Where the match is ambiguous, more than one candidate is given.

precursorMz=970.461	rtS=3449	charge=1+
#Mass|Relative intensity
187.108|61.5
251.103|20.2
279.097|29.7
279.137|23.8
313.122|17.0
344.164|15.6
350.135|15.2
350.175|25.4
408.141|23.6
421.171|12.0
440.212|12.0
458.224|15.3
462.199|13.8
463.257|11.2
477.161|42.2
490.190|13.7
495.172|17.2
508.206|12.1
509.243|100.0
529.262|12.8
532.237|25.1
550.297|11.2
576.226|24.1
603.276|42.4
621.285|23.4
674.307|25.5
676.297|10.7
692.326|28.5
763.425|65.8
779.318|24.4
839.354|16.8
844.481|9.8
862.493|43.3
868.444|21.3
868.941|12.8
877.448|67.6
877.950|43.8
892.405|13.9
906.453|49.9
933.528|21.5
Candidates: {"AYDASLAM(+15.99)L": 0.99}
Mods: oxidation on M8; Calculated mass: 969.4477 Da; Matched intensity: 29%; Bonds covered: 6 of 8; Taxon: Homo sapiens
Ions assigned: y2+ at 279.137; b3+ at 350.135; y3+ at 350.175; b4+ at 421.171; y4+ at 463.257; b5-H2O+ at 490.190; b5+ at 508.206; y5+ at 550.297; b6-H2O+ at 603.276; b6+ at 621.285; b7-H2O+ at 674.307; b7+ at 692.326; b8+ at 839.354; precursor-CH4SO+ at 906.453

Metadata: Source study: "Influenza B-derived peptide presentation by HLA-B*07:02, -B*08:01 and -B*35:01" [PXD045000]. The origin of the sample is Homo sapiens. The sample: strain: C1R.B*35:01; material: B-lymphoblastoid cells; genotype: transfected with HLA-B*35:01; treatment: uninfected; extract: HLA class I peptides immunopurified with W6/32 antibody; fraction: pool 5. No digest: the peptides were measured without adding a protease. The spectra were recorded on Q Exactive.